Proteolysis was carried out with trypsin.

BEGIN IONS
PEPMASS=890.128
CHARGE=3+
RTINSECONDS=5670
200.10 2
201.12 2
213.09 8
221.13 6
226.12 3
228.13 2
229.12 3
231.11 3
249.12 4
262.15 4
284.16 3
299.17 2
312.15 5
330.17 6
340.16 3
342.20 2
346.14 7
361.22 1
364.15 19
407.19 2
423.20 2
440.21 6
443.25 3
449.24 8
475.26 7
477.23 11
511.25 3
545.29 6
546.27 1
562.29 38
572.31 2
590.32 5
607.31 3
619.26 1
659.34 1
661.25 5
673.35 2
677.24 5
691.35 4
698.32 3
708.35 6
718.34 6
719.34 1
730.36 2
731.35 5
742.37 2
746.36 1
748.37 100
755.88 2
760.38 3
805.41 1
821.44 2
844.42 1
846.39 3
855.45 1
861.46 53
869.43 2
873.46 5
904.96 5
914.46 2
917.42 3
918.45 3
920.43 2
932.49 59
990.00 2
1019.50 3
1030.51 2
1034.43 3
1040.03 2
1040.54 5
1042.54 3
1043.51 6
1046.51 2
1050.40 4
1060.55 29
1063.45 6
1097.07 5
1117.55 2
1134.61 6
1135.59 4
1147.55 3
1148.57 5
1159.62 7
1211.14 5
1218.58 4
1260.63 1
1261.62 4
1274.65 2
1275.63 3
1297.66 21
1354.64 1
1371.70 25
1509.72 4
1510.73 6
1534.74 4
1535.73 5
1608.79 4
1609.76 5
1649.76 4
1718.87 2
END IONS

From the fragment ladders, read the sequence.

The precursor ion (m/z 890.128, charge 3+) has a neutral mass of 2667.362 Da.

Series: y; read from: C-terminus; start: water plus a proton (19.018):
y2 262.15: +243.13 = a gap, perhaps D + K, or R + S
y3 361.22: +99.07 = V
y4 475.26: +114.04 = N
y5 562.29: +87.03 = S
y6 748.37: +186.08 = W
y7 861.46: +113.09 = L/I
y8 932.49: +71.03 = A
y9 1060.55: +128.06 = Q
y10 1159.62: +99.07 = V
y11 1274.65: +115.03 = D
y12 1371.70: +97.05 = P
Mass difference, last y ion to MH+: 1296.67 = an unread stretch

Series: b; read from: N-terminus; start: a proton (1.007):
b2 249.12: +248.11 = a gap, perhaps F + T
b3 364.15: +115.03 = D
b4 477.23: +113.08 = L/I
b5 590.32: +113.09 = L/I
b(n) 1134.61: +544.29 = an unread stretch
b(n) 1297.66: +163.05 = Y

Putting the steps together: [248.11 Da]DLL[544.29 Da]YPDVQALWSNV[243.13 Da]. This is not a full sequence. Any L could be I.

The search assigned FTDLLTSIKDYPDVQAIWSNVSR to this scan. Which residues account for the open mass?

248.11 = FT (calculated 248.116)
544.29 = TSIKD (calculated 544.286)
243.13 = SR (calculated 243.133)
The whole peptide comes to 2667.354 Da, against 2667.362 measured.

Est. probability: 99%
Peaks accounted for:
748.37 y6
932.49 y8
861.46 y7
562.29 y5
1060.55 y9
1371.70 y12
1297.66 b11
364.15 b3
477.23 b4
213.09 PD internal
449.24 a4
1159.62 y10
346.14 b3-H2O
475.26 y4
1043.51 y9-NH3
1134.61 b10
221.13 a2
330.17 TDL internal
590.32 b5
312.15 PDV internal
731.35 y6-NH3
873.46 b8-H2O
262.15 y2
249.12 b2
443.25 TDLL internal
760.38 b7-H2O
1042.54 y9-H2O
229.12 DL internal
231.11 b2-H2O
511.25 PDVQA internal
228.13 VQ internal
673.35 b6-H2O
200.10 QA internal
730.36 y6-H2O
1718.87 b15-H2O
299.17 VQA internal
342.20 DLL internal
572.31 b5-H2O
407.19 KDY internal
1040.03 y18(2+)
1274.65 y11
201.12 SI internal
361.22 y3
746.36 b13-H2O(2+)
844.42 y7-NH3